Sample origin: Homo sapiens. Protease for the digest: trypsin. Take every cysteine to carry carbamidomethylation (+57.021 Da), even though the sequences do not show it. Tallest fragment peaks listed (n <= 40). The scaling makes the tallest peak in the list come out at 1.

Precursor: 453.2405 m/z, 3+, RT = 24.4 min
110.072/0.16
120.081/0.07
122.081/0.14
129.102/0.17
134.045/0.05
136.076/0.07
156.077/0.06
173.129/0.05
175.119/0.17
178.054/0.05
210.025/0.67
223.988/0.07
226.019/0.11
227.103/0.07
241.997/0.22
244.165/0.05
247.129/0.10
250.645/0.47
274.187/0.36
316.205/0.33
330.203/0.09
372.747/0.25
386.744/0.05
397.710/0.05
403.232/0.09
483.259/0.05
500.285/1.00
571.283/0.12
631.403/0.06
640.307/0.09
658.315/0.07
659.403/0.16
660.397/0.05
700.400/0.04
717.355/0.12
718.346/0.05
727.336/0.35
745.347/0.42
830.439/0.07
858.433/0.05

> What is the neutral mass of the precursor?
1356.700 Da. Working: subtract the proton mass 1.00728 from the m/z, then multiply by 3.

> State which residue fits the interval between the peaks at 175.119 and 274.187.
Gap 99.068: valine (V), residue mass 99.068.

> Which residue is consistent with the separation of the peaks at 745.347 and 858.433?
The difference is 113.086, which corresponds to leucine or isoleucine (L/I), residue mass 113.084.

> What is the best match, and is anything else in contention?
DRVEASSLPEVR
Reliability: 99%
Alternatives: none found

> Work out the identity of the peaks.
175.12 = y1 | 274.19 = y2 | 403.23 = y3 | 500.29 = y4 | 250.65 = y4(2+) | 700.40 = y6 | 571.28 = b5 | 658.32 = b6 | 745.35 = b7 | 858.43 = b8 | 483.26 = y4-NH3 | 640.31 = b6-H2O | 727.34 = b7-H2O | 717.36 = a7 | 830.44 = a8 | 227.10 = internal PE

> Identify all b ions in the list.
b5, b6, b7 and b8.